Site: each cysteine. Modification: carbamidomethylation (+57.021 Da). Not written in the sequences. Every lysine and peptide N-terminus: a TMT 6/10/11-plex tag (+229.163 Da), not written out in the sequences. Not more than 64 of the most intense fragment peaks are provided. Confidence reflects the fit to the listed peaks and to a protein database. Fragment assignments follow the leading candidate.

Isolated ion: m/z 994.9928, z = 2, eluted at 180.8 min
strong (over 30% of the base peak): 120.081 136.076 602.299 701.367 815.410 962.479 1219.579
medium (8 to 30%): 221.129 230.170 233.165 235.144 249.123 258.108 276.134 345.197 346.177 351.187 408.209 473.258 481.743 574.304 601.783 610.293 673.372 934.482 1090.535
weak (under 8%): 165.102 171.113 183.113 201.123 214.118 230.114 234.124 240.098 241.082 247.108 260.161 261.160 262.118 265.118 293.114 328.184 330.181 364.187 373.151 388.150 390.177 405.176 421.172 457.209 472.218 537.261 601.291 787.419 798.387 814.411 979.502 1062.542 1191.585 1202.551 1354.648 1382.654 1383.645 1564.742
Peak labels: y3 (260.161); b1 (345.197); b2 (473.258); b3 (602.299); b4 (701.367); b5 (815.410); b6 (962.479); b7 (1090.535); b8 (1219.579); b9 (1382.654); b5-NH3 (798.387); b8-NH3 (1202.551); b11-H2O (1564.742); a3 (574.304); a4 (673.372); a5 (787.419); a6 (934.482); a7 (1062.542); a8 (1191.585); a9 (1354.648); internal LG (171.113); internal VT-H2O (183.113); internal VT (201.123); internal VN (214.118); internal TF-CO (221.129); internal QE-CO (230.114); internal FL-CO (233.165); internal NF-CO (234.124); internal QE-H2O (240.098); internal TF (249.123); internal QE (258.108); internal FL (261.160); internal NF (262.118); internal EY-CO (265.118); internal FQ (276.134); internal EY (293.114); internal YVT-H2O (346.177); internal YVT (364.187); internal NFQ (390.177); internal FQE (405.176); internal QEY (421.172); immonium F (120.081); immonium Y (136.076); cleaved tag (230.170)
Ranked matches: {"DQEVNFQEYVTFLGA": 0.99}
Modifications: only the fixed ones; Matched intensity: 83%; Backbone bonds with an ion: 10 of 14; Termini: one end was not made by the enzyme; Residues the ladder does not order: V10-F12, L13-A15

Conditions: Sample origin: Homo sapiens. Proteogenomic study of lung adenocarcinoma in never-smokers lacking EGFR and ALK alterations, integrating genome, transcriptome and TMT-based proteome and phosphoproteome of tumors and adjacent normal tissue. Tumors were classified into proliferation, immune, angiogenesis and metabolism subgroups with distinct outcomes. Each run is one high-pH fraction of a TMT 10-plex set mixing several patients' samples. Conditions of this sample: material: lung tissue; clinical group: never-smoker lung adenocarcinoma without EGFR or ALK alteration; extract: tryptic peptides, high-pH reversed-phase fraction, global proteome; fraction: 7. Digest: trypsin. These are HCD spectra acquired on Q Exactive.